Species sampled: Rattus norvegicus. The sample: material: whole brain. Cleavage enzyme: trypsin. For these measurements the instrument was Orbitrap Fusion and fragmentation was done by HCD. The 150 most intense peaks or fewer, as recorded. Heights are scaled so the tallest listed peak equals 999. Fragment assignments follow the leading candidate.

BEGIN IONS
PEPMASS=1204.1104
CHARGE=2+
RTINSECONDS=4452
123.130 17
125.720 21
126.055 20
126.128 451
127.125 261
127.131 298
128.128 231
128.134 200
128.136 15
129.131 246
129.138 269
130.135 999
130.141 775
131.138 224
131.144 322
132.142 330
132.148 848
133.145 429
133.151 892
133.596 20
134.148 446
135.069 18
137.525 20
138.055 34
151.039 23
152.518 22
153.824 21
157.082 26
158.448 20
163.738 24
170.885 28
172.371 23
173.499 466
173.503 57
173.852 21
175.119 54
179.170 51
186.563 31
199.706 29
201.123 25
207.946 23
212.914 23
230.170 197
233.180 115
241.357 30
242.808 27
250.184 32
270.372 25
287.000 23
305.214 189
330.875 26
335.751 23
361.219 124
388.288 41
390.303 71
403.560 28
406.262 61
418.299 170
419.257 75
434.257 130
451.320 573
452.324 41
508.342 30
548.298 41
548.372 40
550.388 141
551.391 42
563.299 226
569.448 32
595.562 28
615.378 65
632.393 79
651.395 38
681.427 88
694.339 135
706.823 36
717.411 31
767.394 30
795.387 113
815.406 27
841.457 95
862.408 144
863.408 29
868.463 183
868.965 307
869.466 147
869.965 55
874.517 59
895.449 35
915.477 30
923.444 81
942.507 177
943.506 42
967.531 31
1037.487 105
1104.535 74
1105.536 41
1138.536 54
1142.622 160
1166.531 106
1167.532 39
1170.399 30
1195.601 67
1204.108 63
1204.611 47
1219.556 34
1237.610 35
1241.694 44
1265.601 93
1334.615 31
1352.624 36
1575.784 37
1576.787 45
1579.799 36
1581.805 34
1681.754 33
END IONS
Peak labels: y1 +K(+304.21) = 451.320; y2 +V = 550.388; y3 +M = 681.427; y4 +C(+57.02) = 841.457; y5 +T = 942.507; y7 +SI = 1142.622; y8 +V = 1241.694; b1 +(+304.21)-E = 434.257; b2 +E = 563.299; b3 +M = 694.339; b4 +T = 795.387; b5 +Q = 923.444; b6 +N = 1037.487; b7 +E = 1166.531; b8 +V = 1265.601; b9 +S = 1352.624; b9-H2O = 1334.615; a1 = 406.262; a4 = 767.394; a5 = 895.449; a7 = 1138.536; a8 = 1237.610; parent-NH3^2+ = 1195.601; parent^2+ = 1204.108; intact tag = 305.214; tag reporter = 126.128; tag reporter = 127.125; tag reporter = 127.131; tag reporter = 128.128; tag reporter = 128.134; tag reporter = 128.136; tag reporter = 129.131; tag reporter = 129.138; tag reporter = 130.135; tag reporter = 130.141; tag reporter = 131.138; tag reporter = 131.144; tag reporter = 132.142; tag reporter = 132.148; tag reporter = 133.145; tag reporter = 133.151; tag reporter = 134.148; y1 iso1 = 452.324; y2 iso1 = 551.391; y5 iso1 = 943.506; b7 iso1 = 1167.532; parent^2+ iso1 = 1204.611
Sequences that fit:
- (+304.21)-EEMTQNEVSITC(+57.02)MVK(+304.21) - 99%
Modifications: a TMTpro tag on the N-terminus, carbamidomethylation on C12 and a TMTpro tag on K15
Precursor mass error: -1.1 ppm
Backbone bonds with an ion: 14 of 14
Order not shown by the fragments: none